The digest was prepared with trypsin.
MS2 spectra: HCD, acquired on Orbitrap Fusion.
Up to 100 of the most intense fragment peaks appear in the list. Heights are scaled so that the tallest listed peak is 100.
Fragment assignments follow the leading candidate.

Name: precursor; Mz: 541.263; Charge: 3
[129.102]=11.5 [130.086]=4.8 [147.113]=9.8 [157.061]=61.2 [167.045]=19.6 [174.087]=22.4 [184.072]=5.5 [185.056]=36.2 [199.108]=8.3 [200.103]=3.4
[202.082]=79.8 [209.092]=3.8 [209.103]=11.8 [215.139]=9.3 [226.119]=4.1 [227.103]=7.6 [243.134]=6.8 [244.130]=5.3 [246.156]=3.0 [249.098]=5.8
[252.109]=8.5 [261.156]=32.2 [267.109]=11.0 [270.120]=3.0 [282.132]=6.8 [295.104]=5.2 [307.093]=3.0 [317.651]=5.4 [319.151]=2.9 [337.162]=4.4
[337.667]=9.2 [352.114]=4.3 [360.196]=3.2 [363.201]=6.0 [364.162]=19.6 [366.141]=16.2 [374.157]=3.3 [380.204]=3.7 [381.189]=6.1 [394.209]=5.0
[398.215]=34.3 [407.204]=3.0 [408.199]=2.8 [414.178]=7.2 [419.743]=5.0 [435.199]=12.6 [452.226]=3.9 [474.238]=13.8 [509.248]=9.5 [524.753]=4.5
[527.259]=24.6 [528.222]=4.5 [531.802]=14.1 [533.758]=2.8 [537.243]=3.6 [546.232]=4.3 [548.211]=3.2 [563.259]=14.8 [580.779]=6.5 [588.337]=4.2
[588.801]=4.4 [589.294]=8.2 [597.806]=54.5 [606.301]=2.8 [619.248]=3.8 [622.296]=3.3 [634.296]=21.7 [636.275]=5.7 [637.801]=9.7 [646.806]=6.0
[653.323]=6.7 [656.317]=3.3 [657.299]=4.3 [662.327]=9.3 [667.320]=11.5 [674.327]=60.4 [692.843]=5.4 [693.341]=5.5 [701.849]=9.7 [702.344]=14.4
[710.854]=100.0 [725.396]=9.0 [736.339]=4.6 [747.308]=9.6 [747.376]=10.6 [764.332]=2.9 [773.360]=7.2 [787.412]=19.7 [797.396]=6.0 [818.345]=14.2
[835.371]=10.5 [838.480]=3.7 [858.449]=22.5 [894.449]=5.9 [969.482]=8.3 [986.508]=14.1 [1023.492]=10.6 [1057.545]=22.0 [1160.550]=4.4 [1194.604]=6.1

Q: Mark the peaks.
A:
147.11 → y1
261.16 → y2
398.22 → y3
527.26 → y4
674.33 → y5
337.67 → y5++
787.41 → y6
394.21 → y6++
858.45 → y7
986.51 → y8
1057.55 → y9
1194.60 → y10
597.81 → y10++
662.33 → y11++
710.85 → y12++
474.24 → y12+++
202.08 → b2
636.28 → b6
764.33 → b7
835.37 → b8
129.10 → y1-H2O
130.09 → y1-NH3
244.13 → y2-NH3
380.20 → y3-H2O
381.19 → y3-NH3
509.25 → y4-H2O
656.32 → y5-H2O
657.30 → y5-NH3
969.48 → y8-NH3
588.80 → y10-H2O++
589.29 → y10-NH3++
653.32 → y11-H2O++
701.85 → y12-H2O++
702.34 → y12-NH3++
184.07 → b2-H2O
185.06 → b2-NH3
548.21 → b5-NH3
619.25 → b6-NH3
747.31 → b7-NH3
374.16 → b7-NH3++
818.35 → b8-NH3
174.09 → a2
736.34 → a7
199.11 → internal-PE-CO
200.10 → internal-AQ
209.09 → internal-PE-H2O
209.10 → internal-HA
227.10 → internal-PE
249.10 → internal-EH-H2O
252.11 → internal-HN
267.11 → internal-EH
337.16 → internal-HAQ
364.16 → internal-PEH
408.20 → internal-HAQA
414.18 → internal-FEH
435.20 → internal-PEHA
528.22 → internal-FEHN
563.26 → internal-PEHAQ
634.30 → internal-PEHAQA

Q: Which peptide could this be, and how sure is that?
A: SNPEHAQALFEHNK
How sure: 99%